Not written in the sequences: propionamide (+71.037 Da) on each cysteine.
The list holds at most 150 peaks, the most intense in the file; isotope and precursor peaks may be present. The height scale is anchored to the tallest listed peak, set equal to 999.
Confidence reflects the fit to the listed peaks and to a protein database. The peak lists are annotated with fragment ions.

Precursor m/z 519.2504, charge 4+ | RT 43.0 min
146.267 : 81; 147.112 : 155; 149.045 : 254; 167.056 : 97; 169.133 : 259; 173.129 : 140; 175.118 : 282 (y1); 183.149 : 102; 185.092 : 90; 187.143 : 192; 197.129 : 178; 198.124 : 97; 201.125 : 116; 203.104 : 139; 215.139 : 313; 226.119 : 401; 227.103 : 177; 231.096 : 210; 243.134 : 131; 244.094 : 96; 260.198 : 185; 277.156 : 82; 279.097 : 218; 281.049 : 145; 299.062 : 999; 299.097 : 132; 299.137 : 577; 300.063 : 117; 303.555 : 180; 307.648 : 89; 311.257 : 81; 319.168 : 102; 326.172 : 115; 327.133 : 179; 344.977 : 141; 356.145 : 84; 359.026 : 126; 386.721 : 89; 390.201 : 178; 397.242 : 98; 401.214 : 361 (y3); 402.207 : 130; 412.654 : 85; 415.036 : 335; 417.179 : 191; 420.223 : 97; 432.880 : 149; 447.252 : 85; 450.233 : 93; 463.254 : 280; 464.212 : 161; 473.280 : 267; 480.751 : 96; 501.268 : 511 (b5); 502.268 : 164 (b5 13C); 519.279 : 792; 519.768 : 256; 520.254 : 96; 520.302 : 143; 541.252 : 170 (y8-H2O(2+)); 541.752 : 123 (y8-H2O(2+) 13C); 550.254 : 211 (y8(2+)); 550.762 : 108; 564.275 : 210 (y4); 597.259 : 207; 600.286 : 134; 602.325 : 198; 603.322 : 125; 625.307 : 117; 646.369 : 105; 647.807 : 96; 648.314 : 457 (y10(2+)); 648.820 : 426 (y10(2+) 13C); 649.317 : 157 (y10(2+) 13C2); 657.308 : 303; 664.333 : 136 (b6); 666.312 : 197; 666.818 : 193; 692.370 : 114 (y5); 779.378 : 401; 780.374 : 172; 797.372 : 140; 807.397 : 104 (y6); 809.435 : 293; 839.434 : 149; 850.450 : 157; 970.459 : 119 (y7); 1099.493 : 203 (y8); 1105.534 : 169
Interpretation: KTDGVYDPVEYDKYPER (0.99)
Modifications: none; Elemental formula: C93H136N22O32; Error: +1.6 ppm; Intensity explained: 22%; Cleavages seen: 10 of 16; Protein's organism: Bos taurus; Residues the ladder does not order: K1-V5, P8-V9, P15-E16

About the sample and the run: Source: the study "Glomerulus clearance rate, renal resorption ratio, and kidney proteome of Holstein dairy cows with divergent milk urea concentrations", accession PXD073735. Sample: Bos taurus. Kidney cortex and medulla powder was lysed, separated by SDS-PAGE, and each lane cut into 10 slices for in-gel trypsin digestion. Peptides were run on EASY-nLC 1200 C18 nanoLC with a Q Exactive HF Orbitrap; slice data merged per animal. The sample: strain: German Holstein; material: kidney cortex and medulla; medium: total mixed ration, 15% crude protein. The protease used was trypsin. Spectra from Q Exactive HF.